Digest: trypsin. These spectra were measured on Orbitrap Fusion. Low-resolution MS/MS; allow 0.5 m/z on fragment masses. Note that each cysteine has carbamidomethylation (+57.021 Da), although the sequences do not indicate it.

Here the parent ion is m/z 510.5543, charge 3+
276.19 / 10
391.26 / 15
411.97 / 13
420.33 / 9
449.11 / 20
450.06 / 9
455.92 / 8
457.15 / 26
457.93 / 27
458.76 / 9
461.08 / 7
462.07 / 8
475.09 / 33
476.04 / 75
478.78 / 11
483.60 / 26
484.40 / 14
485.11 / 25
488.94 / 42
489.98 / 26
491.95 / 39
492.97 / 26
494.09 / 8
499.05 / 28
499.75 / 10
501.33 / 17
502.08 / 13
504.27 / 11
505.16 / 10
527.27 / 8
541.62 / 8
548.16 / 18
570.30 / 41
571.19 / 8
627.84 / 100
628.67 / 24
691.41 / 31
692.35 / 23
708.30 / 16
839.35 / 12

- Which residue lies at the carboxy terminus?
  The residue is arginine (R).

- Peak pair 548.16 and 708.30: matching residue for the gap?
  Delta = 160.14; match: cysteine (C) with carbamidomethylation (residue mass 160.03).

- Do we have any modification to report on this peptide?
  None.

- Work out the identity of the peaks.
  449.11 = y4, 548.16 = y5, 708.30 = y6, 839.35 = y7, 420.33 = y7²⁺, 488.94 = y8²⁺, 627.84 = y10²⁺, 276.19 = b2, 391.26 = b3, 691.41 = b5, 411.97 = b6²⁺, 491.95 = b7²⁺, 541.62 = b8²⁺

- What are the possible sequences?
  FKDYHMCVGCGR (near certain, 99%)

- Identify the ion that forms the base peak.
  m/z 627.84 is labelled y10²⁺, which refers to the last 10 residues (DYHMCVGCGR), charge 2+.